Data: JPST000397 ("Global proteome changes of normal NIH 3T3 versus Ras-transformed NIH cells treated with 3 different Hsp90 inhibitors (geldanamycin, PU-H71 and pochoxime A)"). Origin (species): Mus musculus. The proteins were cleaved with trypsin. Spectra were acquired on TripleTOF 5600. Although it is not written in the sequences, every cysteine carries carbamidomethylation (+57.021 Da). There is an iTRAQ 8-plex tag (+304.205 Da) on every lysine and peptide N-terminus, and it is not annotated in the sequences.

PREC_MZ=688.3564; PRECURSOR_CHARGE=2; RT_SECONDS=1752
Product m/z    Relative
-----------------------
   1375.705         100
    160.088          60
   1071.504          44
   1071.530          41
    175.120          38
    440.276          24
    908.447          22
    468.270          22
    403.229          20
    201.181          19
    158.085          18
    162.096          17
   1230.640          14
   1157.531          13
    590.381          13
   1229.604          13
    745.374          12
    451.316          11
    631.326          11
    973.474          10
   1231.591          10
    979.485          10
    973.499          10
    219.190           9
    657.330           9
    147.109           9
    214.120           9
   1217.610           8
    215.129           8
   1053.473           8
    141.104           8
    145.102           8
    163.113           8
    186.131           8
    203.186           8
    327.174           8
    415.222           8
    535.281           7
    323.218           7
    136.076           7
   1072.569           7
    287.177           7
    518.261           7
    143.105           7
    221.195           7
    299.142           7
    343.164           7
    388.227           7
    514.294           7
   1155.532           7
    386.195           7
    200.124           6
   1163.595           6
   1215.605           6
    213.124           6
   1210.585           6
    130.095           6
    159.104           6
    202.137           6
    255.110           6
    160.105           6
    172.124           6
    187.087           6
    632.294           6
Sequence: YYLNDLDR, probability 0.99
Mods: only the fixed ones; Molecular formula: C55[13C]7H94N15[15N]O19; Precursor mass error: -7.5 ppm; Cleavages seen: 6 of 7; Observed mass: 1374.698 Da; Order taken from the database: L6-D7
Explained peaks: 136.076 -> immonium Y | 175.120 -> y_1 | 403.229 -> y_3 | 440.276 -> a_1 | 468.270 -> b_1 | 518.261 -> y_4 | 632.294 -> y_5 | 745.374 -> y_6 | 908.447 -> y_7 | 973.499 -> b_5 | 1375.705 -> parent